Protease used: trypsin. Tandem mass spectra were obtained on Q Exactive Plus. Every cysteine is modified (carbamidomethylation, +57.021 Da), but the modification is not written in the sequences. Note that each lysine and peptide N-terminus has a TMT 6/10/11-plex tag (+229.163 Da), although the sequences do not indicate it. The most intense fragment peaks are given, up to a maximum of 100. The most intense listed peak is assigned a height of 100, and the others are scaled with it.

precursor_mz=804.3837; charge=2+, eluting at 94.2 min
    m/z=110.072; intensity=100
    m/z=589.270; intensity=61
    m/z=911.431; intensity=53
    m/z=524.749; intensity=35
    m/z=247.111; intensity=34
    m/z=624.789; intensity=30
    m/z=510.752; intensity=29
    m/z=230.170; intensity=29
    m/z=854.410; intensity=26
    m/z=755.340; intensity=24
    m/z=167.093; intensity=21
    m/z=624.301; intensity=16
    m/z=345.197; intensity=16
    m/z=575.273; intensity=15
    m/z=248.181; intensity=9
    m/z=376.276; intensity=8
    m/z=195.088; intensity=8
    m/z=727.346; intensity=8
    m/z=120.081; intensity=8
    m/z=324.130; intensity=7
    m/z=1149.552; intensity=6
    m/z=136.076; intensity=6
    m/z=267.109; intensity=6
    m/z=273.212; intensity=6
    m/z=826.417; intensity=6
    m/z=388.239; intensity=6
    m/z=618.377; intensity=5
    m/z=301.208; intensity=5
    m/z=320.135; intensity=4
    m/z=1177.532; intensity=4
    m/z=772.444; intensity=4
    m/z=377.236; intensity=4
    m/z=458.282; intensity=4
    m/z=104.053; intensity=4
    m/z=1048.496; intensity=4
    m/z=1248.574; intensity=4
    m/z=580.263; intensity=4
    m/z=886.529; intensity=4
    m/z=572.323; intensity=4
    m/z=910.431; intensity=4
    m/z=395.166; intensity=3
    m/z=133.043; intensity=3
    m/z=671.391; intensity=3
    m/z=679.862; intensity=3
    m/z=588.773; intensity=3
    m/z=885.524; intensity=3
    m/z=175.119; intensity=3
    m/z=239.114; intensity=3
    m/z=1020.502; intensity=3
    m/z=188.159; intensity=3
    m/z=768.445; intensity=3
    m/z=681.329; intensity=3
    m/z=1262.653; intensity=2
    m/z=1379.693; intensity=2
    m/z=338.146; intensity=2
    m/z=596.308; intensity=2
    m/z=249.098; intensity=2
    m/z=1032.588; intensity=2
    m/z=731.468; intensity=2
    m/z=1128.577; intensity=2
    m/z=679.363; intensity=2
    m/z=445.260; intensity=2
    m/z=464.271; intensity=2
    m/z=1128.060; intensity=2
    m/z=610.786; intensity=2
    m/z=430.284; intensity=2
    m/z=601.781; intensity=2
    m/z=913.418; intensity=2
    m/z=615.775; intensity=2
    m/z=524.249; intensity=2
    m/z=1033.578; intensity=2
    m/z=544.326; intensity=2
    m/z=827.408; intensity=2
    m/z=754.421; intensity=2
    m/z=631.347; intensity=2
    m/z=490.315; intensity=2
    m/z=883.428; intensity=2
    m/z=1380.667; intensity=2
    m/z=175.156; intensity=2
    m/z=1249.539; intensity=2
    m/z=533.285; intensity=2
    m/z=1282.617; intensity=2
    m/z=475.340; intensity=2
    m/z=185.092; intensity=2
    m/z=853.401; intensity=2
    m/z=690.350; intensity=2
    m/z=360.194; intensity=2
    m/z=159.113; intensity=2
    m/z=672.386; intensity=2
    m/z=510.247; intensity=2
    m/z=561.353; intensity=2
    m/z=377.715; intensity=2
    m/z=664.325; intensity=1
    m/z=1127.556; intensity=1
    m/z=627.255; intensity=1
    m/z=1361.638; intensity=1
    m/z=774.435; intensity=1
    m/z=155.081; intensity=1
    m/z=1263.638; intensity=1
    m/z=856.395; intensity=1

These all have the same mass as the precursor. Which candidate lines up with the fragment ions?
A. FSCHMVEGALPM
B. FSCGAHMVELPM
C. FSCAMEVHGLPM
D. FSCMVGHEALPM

Final answer: D, FSCMVGHEALPM.

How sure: 0.99
Interpreted peaks: 104.053 = immonium M; 110.072 = immonium H; 120.081 = immonium F; 133.043 = immonium C(cam); 167.093 = internal GH-CO; 195.088 = internal GH; 230.170 = cleaved tag; 239.114 = internal HE-CO; 247.111 = y2; 249.098 = internal HE-H2O; 267.109 = internal HE; 320.135 = internal HEA-H2O; 324.130 = internal GHE; 338.146 = internal HEA; 360.194 = y3; 377.236 = b1; 395.166 = internal GHEA; 464.271 = b2; 524.749 = b7(2+); 580.263 = b8-H2O(2+); 589.270 = b8(2+); 596.308 = a3; 624.301 = b3; 624.789 = b9(2+); 681.329 = b10(2+); 727.346 = a4; 755.340 = b4; 826.417 = a5; 854.410 = b5; 911.431 = b6; 1048.496 = b7; 1177.532 = b8; 1248.574 = b9